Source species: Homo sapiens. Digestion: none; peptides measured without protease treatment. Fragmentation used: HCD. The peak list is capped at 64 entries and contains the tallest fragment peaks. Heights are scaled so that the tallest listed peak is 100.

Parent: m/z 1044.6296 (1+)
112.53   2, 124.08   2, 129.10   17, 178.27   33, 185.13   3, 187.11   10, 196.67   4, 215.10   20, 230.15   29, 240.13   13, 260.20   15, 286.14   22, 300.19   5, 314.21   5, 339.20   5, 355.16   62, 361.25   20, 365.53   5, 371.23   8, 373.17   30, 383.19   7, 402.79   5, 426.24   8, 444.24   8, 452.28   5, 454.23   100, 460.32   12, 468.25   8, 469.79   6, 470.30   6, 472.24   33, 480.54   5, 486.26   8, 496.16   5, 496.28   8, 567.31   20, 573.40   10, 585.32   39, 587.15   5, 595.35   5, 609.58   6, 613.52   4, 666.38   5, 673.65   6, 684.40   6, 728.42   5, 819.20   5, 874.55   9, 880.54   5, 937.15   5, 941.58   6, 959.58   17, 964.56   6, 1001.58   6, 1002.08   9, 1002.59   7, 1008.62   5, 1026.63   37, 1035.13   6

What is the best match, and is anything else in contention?
DVASVIVTKL, probability 0.99

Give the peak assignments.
[(260.20, "y2"), (361.25, "y3"), (460.32, "y4"), (573.40, "y5"), (215.10, "b2"), (286.14, "b3"), (373.17, "b4"), (472.24, "b5"), (585.32, "b6"), (684.40, "b7"), (454.23, "b5-H2O"), (567.31, "b6-H2O"), (666.38, "b7-H2O"), (187.11, "a2"), (444.24, "a5"), (1026.63, "precursor-H2O"), (230.15, "internal-TK"), (300.19, "internal-SVI"), (314.21, "internal-IVT"), (371.23, "internal-ASVI")]

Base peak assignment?
m/z 454.23 represents b5-H2O, namely the first 5 residues (DVASV), charge 1+ after loss of water.